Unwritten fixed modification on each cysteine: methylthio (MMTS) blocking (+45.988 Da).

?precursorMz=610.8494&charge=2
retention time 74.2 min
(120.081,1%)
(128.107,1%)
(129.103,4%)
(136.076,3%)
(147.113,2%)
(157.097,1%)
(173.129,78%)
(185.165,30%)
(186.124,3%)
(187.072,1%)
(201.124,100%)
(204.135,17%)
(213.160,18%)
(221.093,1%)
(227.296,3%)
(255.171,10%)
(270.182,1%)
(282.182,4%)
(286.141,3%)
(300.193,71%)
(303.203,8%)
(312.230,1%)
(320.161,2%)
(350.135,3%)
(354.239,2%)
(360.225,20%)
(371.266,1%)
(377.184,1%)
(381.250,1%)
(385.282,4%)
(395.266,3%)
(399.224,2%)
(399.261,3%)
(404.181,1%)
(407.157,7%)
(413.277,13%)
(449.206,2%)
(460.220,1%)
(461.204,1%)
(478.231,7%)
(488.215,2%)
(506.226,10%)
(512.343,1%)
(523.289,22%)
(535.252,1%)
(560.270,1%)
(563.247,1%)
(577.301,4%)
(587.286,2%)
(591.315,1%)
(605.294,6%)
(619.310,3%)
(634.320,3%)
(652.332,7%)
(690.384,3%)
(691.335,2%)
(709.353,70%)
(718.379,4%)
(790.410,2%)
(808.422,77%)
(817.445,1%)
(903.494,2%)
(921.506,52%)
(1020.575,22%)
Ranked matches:
  SLVIVGEYGVGK (confidence 99%)
Modifications: none
Molecular formula: C56H93N13O17
Calculated mass: 1219.6812 Da
Precursor error: +2.5 ppm
Explained intensity: 90%
Bonds covered: 10 of 11
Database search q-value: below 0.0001
Observed mass: 1219.684 Da
Order not shown by the fragments: S1-L2
Ions assigned:
- y1-H2O, 129.10
- Imm-Y, 136.08
- y1, 147.11
- int. VG, 157.10
- a2, 173.13
- int. LV-CO, 185.17
- y2-H2O, 186.12
- int. GE, 187.07
- b2, 201.12
- y2, 204.14
- int. LV, 213.16
- int. YG, 221.09
- int. IVG, 270.18
- b3-H2O, 282.18
- int. VGE, 286.14
- b3, 300.19
- y3, 303.20
- int. VIV, 312.23
- int. YGV, 320.16
- int. GEY, 350.14
- y4, 360.23
- int. YGVG, 377.18
- a4, 385.28
- b4-H2O, 395.27
- int. IVGE, 399.22
- int. GEYG, 407.16
- b4, 413.28
- int. VGEY, 449.21
- b5, 512.34
- y5, 523.29
- y6-H2O, 634.32
- y6, 652.33
- y7, 709.35
- y8-H2O, 790.41
- y8, 808.42
- y9-H2O, 903.49
- y9, 921.51
- y10, 1020.58

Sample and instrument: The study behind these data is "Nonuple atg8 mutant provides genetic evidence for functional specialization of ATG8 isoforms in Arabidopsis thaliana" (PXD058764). Species of origin: Arabidopsis thaliana. Sample conditions: strain: Col-0; material: seedlings, 7-day-old; extract: streptavidin pull-down of biotinylated proteins, on-bead trypsin digest. Proteolysis: trypsin. Data were collected with HCD fragmentation on Orbitrap Exploris 480.